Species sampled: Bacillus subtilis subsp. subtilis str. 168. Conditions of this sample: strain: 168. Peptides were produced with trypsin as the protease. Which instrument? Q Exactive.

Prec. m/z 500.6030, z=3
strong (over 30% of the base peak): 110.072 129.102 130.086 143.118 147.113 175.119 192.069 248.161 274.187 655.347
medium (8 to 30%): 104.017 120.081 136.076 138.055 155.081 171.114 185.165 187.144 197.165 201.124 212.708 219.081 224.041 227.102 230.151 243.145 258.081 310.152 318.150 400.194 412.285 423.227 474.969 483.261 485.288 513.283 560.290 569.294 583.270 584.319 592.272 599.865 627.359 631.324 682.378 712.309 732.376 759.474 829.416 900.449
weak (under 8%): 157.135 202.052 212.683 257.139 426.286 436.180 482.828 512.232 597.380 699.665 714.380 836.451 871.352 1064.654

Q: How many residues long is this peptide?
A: Number of residues: 13.

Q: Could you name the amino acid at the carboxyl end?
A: K, lysine.

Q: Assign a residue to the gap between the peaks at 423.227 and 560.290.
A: Observed difference: 137.063. Matching residue: histidine (H). Residue mass: 137.059.

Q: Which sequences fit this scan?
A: DRQIAALTAHFEK
Chance of being right: 0.99
Also possible: -

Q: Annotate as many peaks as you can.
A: 147.11 is y1 +K; 423.23 is y3 +FE; 560.29 is y4 +H; 631.32 is y5 +A; 732.38 is y6 +T; 400.19 is b3 +DRQ; 513.28 is b4 +I; 257.14 is b4^2+; 584.32 is b5 +A; 655.35 is b6 +A; 129.10 is y1-H2O; 130.09 is y1-NH3; 485.29 is a4; 627.36 is a6; 310.15 is int TAH; 110.07 is Imm-H; 120.08 is Imm-F

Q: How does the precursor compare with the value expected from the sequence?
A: m/z calculated: 500.6037. Resulting error: -1.4 ppm.

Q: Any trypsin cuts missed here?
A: 1 missed: after R2.